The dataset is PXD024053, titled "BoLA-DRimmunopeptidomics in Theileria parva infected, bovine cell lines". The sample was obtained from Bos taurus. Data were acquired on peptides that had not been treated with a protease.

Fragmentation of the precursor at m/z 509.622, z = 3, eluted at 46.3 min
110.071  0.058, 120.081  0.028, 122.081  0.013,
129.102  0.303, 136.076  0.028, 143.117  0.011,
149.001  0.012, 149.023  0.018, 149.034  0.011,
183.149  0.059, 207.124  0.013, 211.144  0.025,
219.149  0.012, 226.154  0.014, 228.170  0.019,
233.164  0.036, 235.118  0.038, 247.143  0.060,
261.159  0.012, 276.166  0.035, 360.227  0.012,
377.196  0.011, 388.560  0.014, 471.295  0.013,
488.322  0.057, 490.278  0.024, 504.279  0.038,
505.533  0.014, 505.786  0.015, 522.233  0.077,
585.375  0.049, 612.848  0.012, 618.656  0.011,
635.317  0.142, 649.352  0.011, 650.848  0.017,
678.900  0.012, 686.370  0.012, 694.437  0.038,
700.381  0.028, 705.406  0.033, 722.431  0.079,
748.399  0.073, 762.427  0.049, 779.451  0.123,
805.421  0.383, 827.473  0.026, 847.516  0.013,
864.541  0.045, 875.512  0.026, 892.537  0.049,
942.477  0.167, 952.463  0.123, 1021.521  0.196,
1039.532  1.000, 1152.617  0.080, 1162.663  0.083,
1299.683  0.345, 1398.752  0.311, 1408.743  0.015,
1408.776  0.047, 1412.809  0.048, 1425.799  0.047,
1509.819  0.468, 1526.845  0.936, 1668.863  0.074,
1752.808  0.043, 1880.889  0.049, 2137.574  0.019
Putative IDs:
1. KVFIPHGLIMDRT	0.99
Modified residues: none; Chemical formula: C70H115N19O17S; Calculated monoisotopic mass: 1525.8439 Da; Share of listed intensity explained: 73%; Bond coverage: 10 of 12
Matched peaks: y2 = 276.166, y4 = 522.233, y5 = 635.317, y6 = 748.399, y7 = 805.421, y8 = 942.477, y9 = 1039.532, y10 = 1152.617, y11 = 1299.683, y12 = 1398.752, b2 = 228.170, b4 = 488.322, b5 = 585.375, b6 = 722.431, b7 = 779.451, b8 = 892.537, y9-H2O = 1021.521, b2-NH3 = 211.144, b4-NH3 = 471.295, b6-NH3 = 705.406, b7-NH3 = 762.427, b8-NH3 = 875.512, a6 = 694.437, a8 = 864.541, precursor = 1526.845, int. PH-CO = 207.124, int. VF-CO = 219.149, int. FI-CO = 233.164, int. PH = 235.118, int. VF = 247.143, int. FI = 261.159, int. VFI = 360.227, Imm-H = 110.071, Imm-F = 120.081